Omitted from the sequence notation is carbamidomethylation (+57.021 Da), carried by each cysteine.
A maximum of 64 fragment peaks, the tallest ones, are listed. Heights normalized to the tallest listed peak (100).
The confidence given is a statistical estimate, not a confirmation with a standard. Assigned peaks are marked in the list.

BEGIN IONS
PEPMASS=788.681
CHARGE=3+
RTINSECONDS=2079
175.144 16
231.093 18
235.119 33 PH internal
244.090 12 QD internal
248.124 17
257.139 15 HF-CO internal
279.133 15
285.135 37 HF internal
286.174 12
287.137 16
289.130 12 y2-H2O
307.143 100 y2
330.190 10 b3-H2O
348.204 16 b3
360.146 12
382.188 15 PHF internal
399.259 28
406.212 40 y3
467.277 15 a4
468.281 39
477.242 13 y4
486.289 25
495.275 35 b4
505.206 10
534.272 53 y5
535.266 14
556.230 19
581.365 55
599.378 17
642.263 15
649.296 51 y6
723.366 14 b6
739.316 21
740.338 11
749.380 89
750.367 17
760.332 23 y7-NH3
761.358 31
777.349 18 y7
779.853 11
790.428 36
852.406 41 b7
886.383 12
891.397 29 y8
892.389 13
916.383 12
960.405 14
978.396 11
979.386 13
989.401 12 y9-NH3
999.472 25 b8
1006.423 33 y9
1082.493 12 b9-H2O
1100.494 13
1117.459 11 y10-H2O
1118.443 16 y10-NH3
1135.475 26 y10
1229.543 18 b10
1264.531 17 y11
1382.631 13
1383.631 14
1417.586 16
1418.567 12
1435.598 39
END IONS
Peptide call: LPHFPMEFTEEDNQDGAVCK
Confidence: firm
Modified residues: only the fixed ones
Cleavages seen: 15 of 19
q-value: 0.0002
Order taken from the database: L1-H3, P5-M6, C19-K20

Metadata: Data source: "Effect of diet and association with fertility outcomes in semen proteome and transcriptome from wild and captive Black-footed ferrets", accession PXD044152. Source organism: Mustela nigripes. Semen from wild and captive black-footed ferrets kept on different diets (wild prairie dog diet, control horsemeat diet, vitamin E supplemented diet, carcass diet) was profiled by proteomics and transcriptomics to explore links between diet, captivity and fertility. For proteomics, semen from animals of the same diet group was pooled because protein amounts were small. Experimental condition: material: semen (pooled by diet group); method: C18 nanoLC 60 min, Orbitrap Exploris 480, data-dependent acquisition. The peptides result from digestion with trypsin.